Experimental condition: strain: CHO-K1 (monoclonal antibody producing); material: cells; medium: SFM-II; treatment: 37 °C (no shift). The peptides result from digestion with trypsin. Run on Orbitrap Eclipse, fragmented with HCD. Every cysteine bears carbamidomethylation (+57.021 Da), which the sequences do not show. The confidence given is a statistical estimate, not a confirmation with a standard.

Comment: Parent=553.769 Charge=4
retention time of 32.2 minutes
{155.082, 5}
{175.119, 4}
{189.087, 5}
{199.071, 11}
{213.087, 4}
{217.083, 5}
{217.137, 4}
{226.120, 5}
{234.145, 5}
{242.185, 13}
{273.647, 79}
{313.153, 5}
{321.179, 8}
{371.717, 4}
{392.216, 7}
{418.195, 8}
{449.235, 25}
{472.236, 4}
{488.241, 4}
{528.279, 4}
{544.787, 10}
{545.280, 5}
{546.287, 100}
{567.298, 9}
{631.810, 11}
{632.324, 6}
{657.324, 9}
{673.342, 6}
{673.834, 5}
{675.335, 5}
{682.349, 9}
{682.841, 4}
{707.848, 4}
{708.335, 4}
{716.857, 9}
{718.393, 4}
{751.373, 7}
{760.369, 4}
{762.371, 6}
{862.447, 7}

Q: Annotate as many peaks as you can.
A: 234.145 -> y(2) | 321.179 -> y(3) | 392.216 -> y(4) | 449.235 -> y(5) | 546.287 -> y(6) | 273.647 -> y(6) 2+ | 675.335 -> y(7) | 762.371 -> y(8) | 242.185 -> b(2) | 567.298 -> b(9) 2+ | 631.810 -> b(10) 2+ | 682.349 -> b(11) 2+ | 528.279 -> y(6)-H2O | 657.324 -> y(7)-H2O | 673.342 -> b(11)-H2O 2+ | 673.834 -> b(11)-NH3 2+ | 716.857 -> b(12)-H2O 2+ | 760.369 -> b(13)-H2O 2+ | 155.082 -> int PG | 189.087 -> int TS | 199.071 -> int SE-H2O | 217.083 -> int SE | 226.120 -> int PGA | 313.153 -> int PGAS

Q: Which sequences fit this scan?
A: LKVEKEENYETSSEPGASSK (prob. 99%)

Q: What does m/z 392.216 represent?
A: m/z 392.216 is labelled y(4), which refers to the last 4 residues (ASSK), charge 1+.

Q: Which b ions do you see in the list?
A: b2, b9, b10 and b11.

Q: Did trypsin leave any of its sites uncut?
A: Yes: after K2 and K5 (2 in all).